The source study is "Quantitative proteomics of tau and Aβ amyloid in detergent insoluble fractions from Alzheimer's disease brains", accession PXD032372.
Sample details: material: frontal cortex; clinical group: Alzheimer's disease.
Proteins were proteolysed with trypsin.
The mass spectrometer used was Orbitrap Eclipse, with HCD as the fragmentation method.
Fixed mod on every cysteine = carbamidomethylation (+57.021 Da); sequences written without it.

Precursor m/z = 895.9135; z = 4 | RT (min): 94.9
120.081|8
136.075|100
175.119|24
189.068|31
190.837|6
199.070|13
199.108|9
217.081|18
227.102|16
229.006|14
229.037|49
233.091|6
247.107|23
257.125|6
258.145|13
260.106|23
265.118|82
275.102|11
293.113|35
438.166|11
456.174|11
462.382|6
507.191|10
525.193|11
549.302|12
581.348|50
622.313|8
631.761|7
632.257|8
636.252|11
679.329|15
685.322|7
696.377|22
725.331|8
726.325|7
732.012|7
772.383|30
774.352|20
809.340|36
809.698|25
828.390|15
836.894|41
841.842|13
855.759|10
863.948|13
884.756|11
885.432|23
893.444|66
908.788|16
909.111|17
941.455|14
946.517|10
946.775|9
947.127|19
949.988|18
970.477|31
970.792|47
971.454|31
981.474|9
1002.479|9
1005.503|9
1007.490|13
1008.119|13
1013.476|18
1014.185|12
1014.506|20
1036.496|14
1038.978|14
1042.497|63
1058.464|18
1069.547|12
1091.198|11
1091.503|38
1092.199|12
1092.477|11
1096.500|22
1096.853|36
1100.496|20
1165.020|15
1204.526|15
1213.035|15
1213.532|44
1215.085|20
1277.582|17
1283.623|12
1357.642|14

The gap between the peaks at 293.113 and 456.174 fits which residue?
A residue mass of 163.063, that of tyrosine (Y), matches the observed gap of 163.061.

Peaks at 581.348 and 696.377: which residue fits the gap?
With a residue mass of 115.027, asparagine (N) with deamidation matches the gap of 115.029.

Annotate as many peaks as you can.
136.075 -> immonium Y | 175.119 -> y1 | 199.070 -> internal SE-H2O | 217.081 -> internal SE | 257.125 -> internal QQ | 265.118 -> a2 | 275.102 -> b2-H2O | 293.113 -> b2 | 438.166 -> b3-H2O | 456.174 -> b3 | 525.193 -> b4-H2O | 581.348 -> y5 | 622.313 -> y10²⁺ | 679.329 -> y11²⁺ | 696.377 -> y6 | 772.383 -> y13²⁺ | 828.390 -> y14-NH3²⁺ | 836.894 -> y14²⁺ | 841.842 -> b14²⁺ | 855.759 -> y21³⁺ | 884.756 -> y22³⁺ | 893.444 -> y15²⁺ | 941.455 -> y16-NH3²⁺ | 946.517 -> y8 | 946.775 -> y24³⁺ | 949.988 -> y16²⁺ | 970.477 -> y25³⁺ | 1005.503 -> y17-NH3²⁺ | 1013.476 -> y26³⁺ | 1042.497 -> y27³⁺ | 1069.547 -> y18-NH3²⁺ | 1096.853 -> y28³⁺ | 1357.642 -> y11

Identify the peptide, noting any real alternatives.
EYYSEADASHCIQQILESVNHCHLN(deam)GIVHR, probability 98%

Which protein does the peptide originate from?
Calcium/calmodulin-dependent protein kinase type II subunit delta (CAMK2D, Q13557), residues 106 to 135.

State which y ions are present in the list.
y1, y5, y6, y8, y10, y11, y13, y14, y15, y16, y21, y22, y24, y25, y26, y27 and y28.